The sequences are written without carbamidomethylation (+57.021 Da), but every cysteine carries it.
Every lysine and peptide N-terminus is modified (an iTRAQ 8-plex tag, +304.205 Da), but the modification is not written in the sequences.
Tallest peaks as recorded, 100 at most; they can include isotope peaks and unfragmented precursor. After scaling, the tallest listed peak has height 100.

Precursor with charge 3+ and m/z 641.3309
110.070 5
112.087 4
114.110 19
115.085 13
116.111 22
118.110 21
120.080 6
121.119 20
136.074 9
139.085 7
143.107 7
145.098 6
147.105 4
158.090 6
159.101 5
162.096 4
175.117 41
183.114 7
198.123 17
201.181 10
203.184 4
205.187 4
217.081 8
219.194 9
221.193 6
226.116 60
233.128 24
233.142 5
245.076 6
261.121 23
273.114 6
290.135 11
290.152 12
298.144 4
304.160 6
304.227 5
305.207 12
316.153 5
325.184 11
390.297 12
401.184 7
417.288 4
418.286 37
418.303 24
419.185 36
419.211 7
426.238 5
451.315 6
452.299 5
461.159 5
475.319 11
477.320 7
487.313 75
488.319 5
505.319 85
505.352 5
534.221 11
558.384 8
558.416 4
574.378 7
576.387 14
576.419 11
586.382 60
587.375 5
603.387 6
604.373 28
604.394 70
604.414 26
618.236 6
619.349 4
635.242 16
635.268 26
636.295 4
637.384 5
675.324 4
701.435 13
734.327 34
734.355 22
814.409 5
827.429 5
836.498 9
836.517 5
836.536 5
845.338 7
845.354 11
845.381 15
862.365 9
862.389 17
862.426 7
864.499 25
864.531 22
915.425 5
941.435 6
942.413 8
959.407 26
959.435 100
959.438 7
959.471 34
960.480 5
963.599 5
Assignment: LSVPYVPQVTDEDR
How sure: fairly confident, 90%
Alternative assignments: none found
Modified residues: only the fixed ones; Elemental formula: C78[13C]7H136N21[15N]O28; Bond coverage: 12 of 13; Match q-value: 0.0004; Source protein: EFR3 homolog A (EFR3A, A0ABI7WD06); Protein positions: 712-725; Taxon: Felis catus; Measured neutral mass: 1920.971 Da; Order not fixed by the main ion series: E12-D13
Peaks accounted for:
112.087 → Imm-R-NH3
114.110 → tag reporter
116.111 → tag reporter
118.110 → tag reporter
121.119 → tag reporter
136.074 → Imm-Y
158.090 → y1-NH3
175.117 → y1
198.123 → internal PQ-CO
217.081 → internal TD
226.116 → internal PQ
233.128 → internal PY-CO
245.076 → internal DE
261.121 → internal PY
273.114 → y2-NH3
325.184 → internal VPQ
390.297 → a1
401.184 → y3-H2O
418.303 → b1
419.185 → y3
487.313 → b2-H2O
488.319 → b2-H2O 13C
505.319 → b2
534.221 → y4
586.382 → b3-H2O
604.394 → b3
618.236 → y5-NH3
635.268 → y5
701.435 → b4
734.327 → y6
836.517 → a5
845.354 → y7-NH3
862.389 → y7
864.499 → b5
941.435 → y8-H2O
942.413 → y8-NH3
959.438 → y8
963.599 → b6

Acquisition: The sample is from Felis catus. Conditions of this sample: time: 7 days post-infection. Proteolytic enzyme: trypsin. Instrument: TripleTOF 5600.